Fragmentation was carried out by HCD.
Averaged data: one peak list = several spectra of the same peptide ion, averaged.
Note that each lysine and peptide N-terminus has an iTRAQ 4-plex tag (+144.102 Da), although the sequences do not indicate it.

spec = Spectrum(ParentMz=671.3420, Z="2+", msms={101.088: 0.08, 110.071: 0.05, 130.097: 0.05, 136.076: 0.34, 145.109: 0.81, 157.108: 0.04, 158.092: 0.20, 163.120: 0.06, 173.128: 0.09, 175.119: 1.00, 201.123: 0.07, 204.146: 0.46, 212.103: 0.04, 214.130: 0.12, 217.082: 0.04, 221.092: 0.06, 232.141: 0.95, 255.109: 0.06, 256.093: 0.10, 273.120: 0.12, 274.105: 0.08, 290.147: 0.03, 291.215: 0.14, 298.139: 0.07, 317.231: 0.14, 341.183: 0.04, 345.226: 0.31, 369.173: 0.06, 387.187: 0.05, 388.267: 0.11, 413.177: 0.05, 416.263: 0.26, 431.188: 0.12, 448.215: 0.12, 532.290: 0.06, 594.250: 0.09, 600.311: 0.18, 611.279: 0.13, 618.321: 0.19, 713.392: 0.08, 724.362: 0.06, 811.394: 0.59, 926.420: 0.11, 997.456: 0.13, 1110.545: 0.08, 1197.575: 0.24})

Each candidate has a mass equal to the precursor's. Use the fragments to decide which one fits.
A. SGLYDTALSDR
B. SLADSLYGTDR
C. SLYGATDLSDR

The peptide is SLADSLYGTDR (B). How many b and y ions match? 4 for A, 13 for B and 6 for C.

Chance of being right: 99%
What each peak is:
ion	m/z
y1	175.119
y2	290.147
y4	448.215
y5	611.279
y6	724.362
y7	811.394
y8	926.420
y9	997.456
y10	1110.545
b1	232.141
b2	345.226
b3	416.263
b5	618.321
y1-H2O	157.108
y1-NH3	158.092
y2-NH3	273.120
y4-NH3	431.188
y5-NH3	594.250
b5-H2O	600.311
b6-H2O	713.392
a1	204.146
a2	317.231
a3	388.267
int. SL-CO	173.128
int. SL	201.123
int. TD	217.082
int. YG	221.092
int. ADS-H2O	256.093
int. ADS	274.105
int. LADS	387.187
immonium Y	136.076
tag ion	145.109